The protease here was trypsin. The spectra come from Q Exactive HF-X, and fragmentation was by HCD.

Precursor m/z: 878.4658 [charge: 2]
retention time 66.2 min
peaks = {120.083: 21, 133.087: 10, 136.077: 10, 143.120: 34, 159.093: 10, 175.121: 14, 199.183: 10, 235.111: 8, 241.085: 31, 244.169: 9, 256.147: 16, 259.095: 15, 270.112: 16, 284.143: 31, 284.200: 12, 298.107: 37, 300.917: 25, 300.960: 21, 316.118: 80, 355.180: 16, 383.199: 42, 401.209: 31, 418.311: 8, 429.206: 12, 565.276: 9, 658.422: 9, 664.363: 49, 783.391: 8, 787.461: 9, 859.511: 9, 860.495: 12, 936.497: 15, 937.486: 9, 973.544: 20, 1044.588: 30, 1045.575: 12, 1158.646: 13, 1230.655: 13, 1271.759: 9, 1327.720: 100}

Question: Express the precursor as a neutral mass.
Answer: Neutral mass = 2 × (m/z − 1.00728) = 1754.917 Da.

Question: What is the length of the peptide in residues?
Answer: Its length is 15 residues.

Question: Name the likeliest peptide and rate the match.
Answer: EEGIPWAWELLTSPK, secure

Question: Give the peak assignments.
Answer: 244.169 is y(2) | 658.422 is y(6) | 787.461 is y(7) | 973.544 is y(8) | 1044.588 is y(9) | 1230.655 is y(10) | 1327.720 is y(11) | 664.363 is y(11)++ | 259.095 is b(2) | 316.118 is b(3) | 429.206 is b(4) | 241.085 is b(2)-H2O | 298.107 is b(3)-H2O | 401.209 is a(4) | 256.147 is internal PW-CO | 284.143 is internal PW | 355.180 is internal PWA | 783.391 is internal PWAWEL | 159.093 is imm W

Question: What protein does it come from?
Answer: Alanine--tRNA ligase (alaS, A0AB35G0M1, Leuconostoc gelidum), residues 102 to 116 (not unique: other genes encoding it, 1).

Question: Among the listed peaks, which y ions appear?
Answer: y2, y6, y7, y8, y9, y10 and y11.